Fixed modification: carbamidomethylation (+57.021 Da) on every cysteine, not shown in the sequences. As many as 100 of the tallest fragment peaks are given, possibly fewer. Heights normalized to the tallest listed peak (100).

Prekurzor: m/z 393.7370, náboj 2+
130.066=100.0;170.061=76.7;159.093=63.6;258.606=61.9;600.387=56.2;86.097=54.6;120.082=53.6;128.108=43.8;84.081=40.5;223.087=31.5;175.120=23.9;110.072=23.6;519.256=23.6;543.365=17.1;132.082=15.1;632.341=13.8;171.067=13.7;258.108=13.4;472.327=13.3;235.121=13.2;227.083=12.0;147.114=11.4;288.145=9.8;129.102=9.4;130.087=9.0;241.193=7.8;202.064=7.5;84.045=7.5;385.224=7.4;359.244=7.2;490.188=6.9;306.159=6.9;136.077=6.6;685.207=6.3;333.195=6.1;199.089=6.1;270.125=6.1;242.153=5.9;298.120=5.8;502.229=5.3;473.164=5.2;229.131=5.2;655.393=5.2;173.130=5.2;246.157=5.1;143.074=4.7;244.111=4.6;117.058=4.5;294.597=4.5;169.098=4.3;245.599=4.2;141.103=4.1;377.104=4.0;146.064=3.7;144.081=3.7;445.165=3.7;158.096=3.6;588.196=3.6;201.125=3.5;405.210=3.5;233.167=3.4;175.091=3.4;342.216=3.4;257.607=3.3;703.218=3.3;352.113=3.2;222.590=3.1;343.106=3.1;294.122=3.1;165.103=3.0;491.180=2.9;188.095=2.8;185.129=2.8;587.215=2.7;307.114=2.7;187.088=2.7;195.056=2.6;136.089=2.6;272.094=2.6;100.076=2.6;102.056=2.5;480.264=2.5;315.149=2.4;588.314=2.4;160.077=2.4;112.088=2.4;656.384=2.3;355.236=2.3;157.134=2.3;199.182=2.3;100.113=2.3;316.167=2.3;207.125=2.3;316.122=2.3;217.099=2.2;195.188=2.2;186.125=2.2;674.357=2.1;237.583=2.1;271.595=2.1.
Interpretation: WGALLAR
How sure: 99%
Modifications: none
Mass error: +5.9 ppm
Explained intensity: 25%
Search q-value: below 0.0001
Observed mass: 785.459 Da
Marked peaks:
159.093  W immonium
600.387  y6
86.097  L/I immonium
175.120  y1
543.365  y5
472.327  y4
385.224  p-NH3²⁺
359.244  y3
242.153  internal-GAL
229.131  y2-NH3
246.157  y2
244.111  b2
158.096  y1-NH3
342.216  y3-NH3
315.149  b3
112.088  R-NH3 immonium
355.236  internal-GALL

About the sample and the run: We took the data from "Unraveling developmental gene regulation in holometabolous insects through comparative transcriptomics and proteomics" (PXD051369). The sample was prepared from Bombyx mori. Experimental condition: material: whole animal; time: egg, freshly laid (white); stage: egg. The peptides result from digestion with trypsin. Instrument = Orbitrap Exploris 480; fragmentation = HCD.